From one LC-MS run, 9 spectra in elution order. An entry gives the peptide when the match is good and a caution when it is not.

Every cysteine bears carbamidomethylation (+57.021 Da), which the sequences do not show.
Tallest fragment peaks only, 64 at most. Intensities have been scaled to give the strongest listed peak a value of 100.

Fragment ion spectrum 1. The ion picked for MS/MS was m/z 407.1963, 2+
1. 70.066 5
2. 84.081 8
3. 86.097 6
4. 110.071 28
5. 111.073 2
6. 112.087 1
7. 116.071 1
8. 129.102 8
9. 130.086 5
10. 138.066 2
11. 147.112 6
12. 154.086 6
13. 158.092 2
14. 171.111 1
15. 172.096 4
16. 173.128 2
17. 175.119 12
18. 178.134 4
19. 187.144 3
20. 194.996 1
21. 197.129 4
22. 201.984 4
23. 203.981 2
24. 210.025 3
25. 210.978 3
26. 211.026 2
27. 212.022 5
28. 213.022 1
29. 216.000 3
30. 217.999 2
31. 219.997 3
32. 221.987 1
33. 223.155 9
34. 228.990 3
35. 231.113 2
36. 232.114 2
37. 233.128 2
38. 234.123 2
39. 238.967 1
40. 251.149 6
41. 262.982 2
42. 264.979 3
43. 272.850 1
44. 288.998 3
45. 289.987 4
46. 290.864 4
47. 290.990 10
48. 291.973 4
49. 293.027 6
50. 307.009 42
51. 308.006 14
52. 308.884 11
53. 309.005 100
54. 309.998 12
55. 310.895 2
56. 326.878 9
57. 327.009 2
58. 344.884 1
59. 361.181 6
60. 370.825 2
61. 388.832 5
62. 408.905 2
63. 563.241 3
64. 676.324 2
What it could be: {"HLSDADR": "99%"}
Ions assigned: 86.10 Imm-L/I, 110.07 Imm-H, 111.07 Imm-H M+1, 112.09 Imm-R-NH3, 158.09 y1-NH3, 175.12 y1, 223.16 a2, 251.15 b2, 361.18 y3, 563.24 y5, 676.32 y6

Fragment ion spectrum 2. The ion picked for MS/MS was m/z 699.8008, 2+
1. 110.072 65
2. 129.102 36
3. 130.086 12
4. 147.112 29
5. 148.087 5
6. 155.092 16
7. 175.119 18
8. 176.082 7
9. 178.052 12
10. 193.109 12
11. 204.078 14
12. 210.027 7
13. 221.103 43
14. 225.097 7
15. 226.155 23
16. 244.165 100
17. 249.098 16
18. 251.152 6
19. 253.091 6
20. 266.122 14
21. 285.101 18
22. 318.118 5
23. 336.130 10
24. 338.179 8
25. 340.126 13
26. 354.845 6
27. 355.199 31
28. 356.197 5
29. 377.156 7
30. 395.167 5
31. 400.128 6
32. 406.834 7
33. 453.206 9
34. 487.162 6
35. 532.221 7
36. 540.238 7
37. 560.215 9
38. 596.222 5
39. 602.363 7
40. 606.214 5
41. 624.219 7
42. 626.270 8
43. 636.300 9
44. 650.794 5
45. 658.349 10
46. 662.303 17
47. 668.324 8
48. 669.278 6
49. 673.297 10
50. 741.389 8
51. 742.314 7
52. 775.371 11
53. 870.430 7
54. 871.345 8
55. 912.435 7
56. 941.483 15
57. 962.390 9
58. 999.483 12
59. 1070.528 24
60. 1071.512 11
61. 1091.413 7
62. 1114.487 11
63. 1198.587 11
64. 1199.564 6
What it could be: {"M[Oxidation]HDSHLSSDEPK": "99%"}
Ions assigned: 110.07 Imm-H, 129.10 y1-H2O, 130.09 y1-NH3, 147.11 y1, 221.10 b2-CH4SO, 225.10 SH internal, 226.16 y2-H2O, 244.17 y2, 251.15 HL internal, 253.09 HD internal, 285.10 b2, 336.13 b3-CH4SO, 338.18 SHL internal, 340.13 HDS internal, 355.20 y3-H2O, 356.20 y3-H2O M+1, 400.13 b3, 453.21 DSHL internal, 487.16 b4, 560.22 b5-CH4SO, 596.22 a5, 606.21 b5-H2O, 624.22 b5, 626.27 y11^2, 662.30 y6, 673.30 b6-CH4SO, 775.37 y7, 912.44 y8, 962.39 b9-CH4SO, 999.48 y9, 1114.49 y10

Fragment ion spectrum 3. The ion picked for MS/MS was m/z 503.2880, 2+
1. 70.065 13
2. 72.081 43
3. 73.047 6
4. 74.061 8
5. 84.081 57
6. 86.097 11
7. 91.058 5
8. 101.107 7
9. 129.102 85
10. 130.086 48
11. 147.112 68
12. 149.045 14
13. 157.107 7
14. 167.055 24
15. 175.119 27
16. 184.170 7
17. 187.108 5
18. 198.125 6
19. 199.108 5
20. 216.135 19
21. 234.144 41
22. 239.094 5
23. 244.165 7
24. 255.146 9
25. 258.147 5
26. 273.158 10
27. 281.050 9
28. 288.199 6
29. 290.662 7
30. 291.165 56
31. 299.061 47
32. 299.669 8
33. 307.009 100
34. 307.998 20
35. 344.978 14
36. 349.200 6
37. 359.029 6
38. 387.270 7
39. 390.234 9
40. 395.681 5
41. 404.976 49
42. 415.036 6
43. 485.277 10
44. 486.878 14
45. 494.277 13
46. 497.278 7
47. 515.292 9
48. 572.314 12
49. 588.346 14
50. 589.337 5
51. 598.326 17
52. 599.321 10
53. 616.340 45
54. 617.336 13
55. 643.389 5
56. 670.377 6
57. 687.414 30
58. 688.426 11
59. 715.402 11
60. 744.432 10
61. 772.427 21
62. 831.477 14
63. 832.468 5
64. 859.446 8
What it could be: {"RLGSTTVGSK": "99%"}
Ions assigned: 72.08 Imm-V, 74.06 Imm-T, 84.08 Imm-K-NH3, 86.10 Imm-L/I, 101.11 Imm-K, 129.10 y1-H2O, 130.09 y1-NH3, 147.11 y1, 216.14 y2-H2O, 234.14 y2, 258.15 b5^2, 273.16 y3-H2O, 291.17 y3, 299.67 b6-H2O^2, 349.20 b7-H2O^2, 390.23 y4, 494.28 p-H2O^2, 497.28 b5-H2O, 515.29 b5, 588.35 a6, 598.33 b6-H2O, 599.32 b6-NH3, 616.34 b6, 617.34 b6 M+1, 687.41 a7, 688.43 a7 M+1, 715.40 b7, 744.43 a8, 772.43 b8, 859.45 b9

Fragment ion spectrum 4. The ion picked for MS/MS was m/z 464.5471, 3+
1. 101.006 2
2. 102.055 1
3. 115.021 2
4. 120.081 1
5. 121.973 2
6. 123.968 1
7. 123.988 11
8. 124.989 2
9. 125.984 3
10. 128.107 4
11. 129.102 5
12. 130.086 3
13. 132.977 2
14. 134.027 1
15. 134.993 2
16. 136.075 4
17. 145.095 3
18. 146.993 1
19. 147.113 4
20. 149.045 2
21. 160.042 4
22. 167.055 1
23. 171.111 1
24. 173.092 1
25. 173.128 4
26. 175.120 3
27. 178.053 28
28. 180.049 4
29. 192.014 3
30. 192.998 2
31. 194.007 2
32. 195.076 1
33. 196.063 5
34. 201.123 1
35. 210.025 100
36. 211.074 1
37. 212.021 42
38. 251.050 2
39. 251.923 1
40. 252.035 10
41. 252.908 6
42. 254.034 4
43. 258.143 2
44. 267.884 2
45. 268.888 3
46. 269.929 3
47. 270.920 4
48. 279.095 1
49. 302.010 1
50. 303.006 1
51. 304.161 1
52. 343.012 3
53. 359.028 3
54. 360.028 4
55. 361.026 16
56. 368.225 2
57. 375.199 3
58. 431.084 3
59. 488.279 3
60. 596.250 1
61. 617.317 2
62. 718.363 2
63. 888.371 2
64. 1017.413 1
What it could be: {"VTASDRYCYEK": "60%"}
Ions assigned: 102.06 Imm-E, 129.10 y1-H2O, 130.09 y1-NH3, 136.08 Imm-Y, 147.11 y1, 173.13 a2, 201.12 b2, 258.14 y2-H2O, 596.25 y9^2

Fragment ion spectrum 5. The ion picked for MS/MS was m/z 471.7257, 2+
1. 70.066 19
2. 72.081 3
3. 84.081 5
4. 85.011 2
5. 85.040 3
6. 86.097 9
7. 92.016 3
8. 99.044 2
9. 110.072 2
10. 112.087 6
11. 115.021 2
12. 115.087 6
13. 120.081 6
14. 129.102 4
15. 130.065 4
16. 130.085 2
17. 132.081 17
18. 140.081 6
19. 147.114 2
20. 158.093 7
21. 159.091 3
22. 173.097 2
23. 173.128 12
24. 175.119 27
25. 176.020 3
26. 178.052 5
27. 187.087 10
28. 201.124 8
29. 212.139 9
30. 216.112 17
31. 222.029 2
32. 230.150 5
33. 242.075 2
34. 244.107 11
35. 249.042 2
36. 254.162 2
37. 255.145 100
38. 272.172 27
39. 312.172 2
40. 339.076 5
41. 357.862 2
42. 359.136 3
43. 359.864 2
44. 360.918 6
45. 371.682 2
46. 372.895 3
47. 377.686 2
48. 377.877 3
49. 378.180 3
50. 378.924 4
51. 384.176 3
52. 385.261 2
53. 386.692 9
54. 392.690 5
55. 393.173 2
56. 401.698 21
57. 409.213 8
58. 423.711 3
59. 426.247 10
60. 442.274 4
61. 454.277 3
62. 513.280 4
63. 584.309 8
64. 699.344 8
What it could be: {"GWDASPGPR": "99%"}
Ions assigned: 70.07 Imm-P, 112.09 Imm-R-NH3, 158.09 y1-NH3, 159.09 Imm-W, 175.12 y1, 216.11 a2, 244.11 b2, 254.16 y2-H2O, 255.15 y2-NH3, 272.17 y2, 359.14 b3, 426.25 y4, 513.28 y5, 584.31 y6, 699.34 y7

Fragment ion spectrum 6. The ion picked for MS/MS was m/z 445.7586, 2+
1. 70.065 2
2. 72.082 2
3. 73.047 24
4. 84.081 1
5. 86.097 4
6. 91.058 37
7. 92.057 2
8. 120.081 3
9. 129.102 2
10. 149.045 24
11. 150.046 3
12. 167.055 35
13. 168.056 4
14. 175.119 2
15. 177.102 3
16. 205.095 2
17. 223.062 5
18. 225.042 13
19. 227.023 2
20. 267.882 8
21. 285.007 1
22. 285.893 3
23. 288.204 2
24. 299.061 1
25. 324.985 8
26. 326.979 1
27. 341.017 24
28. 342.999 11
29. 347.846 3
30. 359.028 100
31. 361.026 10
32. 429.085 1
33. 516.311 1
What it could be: {"GFAVVEIR": "90%"}
Ions assigned: 72.08 Imm-V, 86.10 Imm-L/I, 120.08 Imm-F, 175.12 y1, 177.10 a2, 205.10 b2, 288.20 y2, 516.31 y4

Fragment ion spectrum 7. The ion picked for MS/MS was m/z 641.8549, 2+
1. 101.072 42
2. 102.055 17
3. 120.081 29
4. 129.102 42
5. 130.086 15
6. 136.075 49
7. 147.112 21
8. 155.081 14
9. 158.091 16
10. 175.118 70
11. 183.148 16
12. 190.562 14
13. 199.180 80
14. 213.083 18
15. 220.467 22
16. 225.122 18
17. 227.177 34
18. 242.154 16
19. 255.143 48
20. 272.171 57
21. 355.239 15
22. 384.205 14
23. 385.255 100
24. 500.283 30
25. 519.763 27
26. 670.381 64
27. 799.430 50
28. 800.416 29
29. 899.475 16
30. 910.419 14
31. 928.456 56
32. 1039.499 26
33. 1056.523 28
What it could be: {"ILQEEGIDLPR": "99%"}
Ions assigned: 101.07 Imm-Q, 102.06 Imm-E, 158.09 y1-NH3, 175.12 y1, 199.18 a2, 227.18 b2, 242.15 LQ internal, 255.14 y2-NH3, 272.17 y2, 355.24 b3, 385.26 y3, 500.28 y4, 519.76 y9-H2O^2, 670.38 y6, 799.43 y7, 928.46 y8, 1039.50 y9-NH3, 1056.52 y9

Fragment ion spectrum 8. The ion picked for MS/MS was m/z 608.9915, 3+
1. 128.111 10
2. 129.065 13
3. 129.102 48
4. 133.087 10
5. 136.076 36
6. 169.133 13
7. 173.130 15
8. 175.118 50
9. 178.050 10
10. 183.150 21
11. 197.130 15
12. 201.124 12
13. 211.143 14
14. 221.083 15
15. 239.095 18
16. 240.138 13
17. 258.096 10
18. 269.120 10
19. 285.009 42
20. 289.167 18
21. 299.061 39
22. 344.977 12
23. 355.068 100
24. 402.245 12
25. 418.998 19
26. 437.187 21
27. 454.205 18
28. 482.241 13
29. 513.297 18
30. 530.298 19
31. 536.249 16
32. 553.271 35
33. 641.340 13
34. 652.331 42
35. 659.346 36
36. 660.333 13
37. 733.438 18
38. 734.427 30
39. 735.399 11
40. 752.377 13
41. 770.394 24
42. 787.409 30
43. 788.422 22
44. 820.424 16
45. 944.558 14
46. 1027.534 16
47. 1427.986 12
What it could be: {"VPGNNAVVSSLQEQLNR": "99%"}
Ions assigned: 169.13 a2, 175.12 y1, 197.13 b2, 269.12 PGN internal, 289.17 y2, 402.25 y3, 454.21 PGNNA internal, 482.24 b5, 513.30 y4-NH3, 530.30 y4, 536.25 b6-NH3, 553.27 b6, 641.34 y5-H2O, 652.33 b7, 659.35 y5, 770.39 y6-NH3, 787.41 y6, 788.42 y6 M+1, 820.42 b9-H2O

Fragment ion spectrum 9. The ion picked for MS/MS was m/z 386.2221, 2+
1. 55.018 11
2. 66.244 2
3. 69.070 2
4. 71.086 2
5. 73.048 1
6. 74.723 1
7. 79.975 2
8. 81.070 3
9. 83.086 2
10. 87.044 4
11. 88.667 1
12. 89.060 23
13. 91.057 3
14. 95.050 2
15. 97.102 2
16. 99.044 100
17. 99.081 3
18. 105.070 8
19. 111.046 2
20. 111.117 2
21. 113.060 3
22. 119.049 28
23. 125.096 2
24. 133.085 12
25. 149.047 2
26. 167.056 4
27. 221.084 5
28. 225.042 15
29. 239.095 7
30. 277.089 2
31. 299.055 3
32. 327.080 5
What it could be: unassigned

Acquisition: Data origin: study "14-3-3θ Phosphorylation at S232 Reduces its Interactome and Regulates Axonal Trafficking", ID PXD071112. Sample organism: Mus musculus. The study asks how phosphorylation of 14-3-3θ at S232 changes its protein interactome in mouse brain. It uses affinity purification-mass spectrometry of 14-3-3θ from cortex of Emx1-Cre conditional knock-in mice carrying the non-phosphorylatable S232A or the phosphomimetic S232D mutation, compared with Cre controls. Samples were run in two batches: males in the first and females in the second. Conditions of this sample: material: cerebral cortex; genotype: Cre control; sex: male; time: 3 months of age; extract: anti-14-3-3θ immunoprecipitation. The protein sample was treated with trypsin for digestion. Instrument and fragmentation method: LTQ Orbitrap Velos, HCD.